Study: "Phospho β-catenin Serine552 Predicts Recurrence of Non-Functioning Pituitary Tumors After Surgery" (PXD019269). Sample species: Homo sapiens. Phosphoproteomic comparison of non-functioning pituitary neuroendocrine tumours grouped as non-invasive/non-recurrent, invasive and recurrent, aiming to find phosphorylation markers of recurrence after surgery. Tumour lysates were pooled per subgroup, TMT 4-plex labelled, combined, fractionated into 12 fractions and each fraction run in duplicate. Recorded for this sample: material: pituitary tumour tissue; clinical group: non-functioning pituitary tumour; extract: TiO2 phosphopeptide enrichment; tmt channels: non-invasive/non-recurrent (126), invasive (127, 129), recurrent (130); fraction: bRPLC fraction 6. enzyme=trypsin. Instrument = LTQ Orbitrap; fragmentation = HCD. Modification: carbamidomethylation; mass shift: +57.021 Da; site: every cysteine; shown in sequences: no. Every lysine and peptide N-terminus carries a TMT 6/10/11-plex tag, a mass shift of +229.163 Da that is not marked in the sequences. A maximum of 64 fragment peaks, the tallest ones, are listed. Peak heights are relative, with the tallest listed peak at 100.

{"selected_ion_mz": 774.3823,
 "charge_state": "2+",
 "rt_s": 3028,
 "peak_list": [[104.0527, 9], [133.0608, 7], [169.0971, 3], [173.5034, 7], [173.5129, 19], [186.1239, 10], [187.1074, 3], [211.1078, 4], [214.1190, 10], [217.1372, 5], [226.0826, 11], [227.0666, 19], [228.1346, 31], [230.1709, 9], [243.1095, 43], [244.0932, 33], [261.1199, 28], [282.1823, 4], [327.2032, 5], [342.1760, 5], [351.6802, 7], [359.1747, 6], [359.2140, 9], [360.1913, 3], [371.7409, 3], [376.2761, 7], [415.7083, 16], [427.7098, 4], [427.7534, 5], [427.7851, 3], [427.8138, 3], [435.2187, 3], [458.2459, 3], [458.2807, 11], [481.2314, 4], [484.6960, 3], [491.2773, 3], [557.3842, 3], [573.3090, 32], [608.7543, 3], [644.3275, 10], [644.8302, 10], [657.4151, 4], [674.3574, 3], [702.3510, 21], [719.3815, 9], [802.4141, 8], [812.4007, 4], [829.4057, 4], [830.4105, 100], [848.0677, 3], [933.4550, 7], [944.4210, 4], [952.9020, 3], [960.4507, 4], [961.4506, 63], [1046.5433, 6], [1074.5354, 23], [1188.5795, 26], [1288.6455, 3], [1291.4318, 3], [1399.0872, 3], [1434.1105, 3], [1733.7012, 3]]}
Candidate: EVDEQMLNVQN (confidence 99%)
Elemental formula: C61[13C]4H107N16[15N]O24S; Precursor mass error: +0.0 ppm; Explained intensity: 72%; Backbone bonds with an ion: 10 of 10; Peptide ends: one end was not made by the enzyme
Identified fragments: 104.0527 = M immonium, 133.0608 = y1+, 186.1239 = int. NV-CO, 214.1190 = int. NV, 228.1346 = int. LN, 230.1709 = whole tag, 243.1095 = y2-H2O+, 244.0932 = y2-NH3+, 261.1199 = y2+, 327.2032 = int. LNV, 342.1760 = y3-H2O+, 359.1747 = int. MLN, 359.2140 = b1+, 360.1913 = y3+, 458.2459 = int. MLNV, 458.2807 = b2+, 573.3090 = b3+, 674.3574 = a4+, 702.3510 = b4+, 802.4141 = a5+, 812.4007 = b5-H2O+, 830.4105 = b5+, 933.4550 = a6+, 944.4210 = b6-NH3+, 961.4506 = b6+, 1046.5433 = a7+, 1074.5354 = b7+, 1188.5795 = b8+